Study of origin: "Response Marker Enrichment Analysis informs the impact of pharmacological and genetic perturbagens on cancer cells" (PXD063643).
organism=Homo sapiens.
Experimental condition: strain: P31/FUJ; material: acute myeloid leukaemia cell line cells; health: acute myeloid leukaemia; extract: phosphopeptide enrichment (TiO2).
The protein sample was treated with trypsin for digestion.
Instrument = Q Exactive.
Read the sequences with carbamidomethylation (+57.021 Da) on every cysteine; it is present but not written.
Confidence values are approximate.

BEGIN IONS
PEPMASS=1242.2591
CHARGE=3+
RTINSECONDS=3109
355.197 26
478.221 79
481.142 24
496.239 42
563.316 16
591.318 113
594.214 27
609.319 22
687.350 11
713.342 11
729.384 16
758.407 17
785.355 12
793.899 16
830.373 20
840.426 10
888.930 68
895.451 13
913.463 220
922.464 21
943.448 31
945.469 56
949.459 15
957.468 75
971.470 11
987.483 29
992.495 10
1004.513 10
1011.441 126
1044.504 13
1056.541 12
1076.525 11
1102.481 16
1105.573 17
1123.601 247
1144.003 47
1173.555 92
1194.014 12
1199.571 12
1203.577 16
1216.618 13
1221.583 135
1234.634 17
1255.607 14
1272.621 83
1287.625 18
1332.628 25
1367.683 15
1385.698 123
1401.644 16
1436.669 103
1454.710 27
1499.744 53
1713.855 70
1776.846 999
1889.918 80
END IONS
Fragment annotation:
* 355.20 = PEK internal
* 785.36 = y6
* 793.90 = b17++
* 840.43 = b10
* 913.46 = y8-H3PO4
* 957.47 = b21++
* 987.48 = b11
* 1011.44 = y8
* 1044.50 = b12
* 1123.60 = y10-H3PO4
* 1173.56 = b13
* 1203.58 = y10-H2O
* 1221.58 = y10
* 1255.61 = b14-NH3
* 1272.62 = b14
* 1332.63 = y11-H2O
* 1367.68 = b15-H2O
* 1385.70 = b15
* 1454.71 = y13-H3PO4
* 1499.74 = b16
* 1713.86 = y16-H3PO4
Rank 1: VGGTKPAGGDFGEVLNSAANASATTTEPLPEKT(+79.97)QESL, 45%; VGGTKPAGGDFGEVLNSAANASATTTEPLPEKTQES(+79.97)L, 45%
The doubt is over which residue is modified.
Neutral mass: 3723.755 Da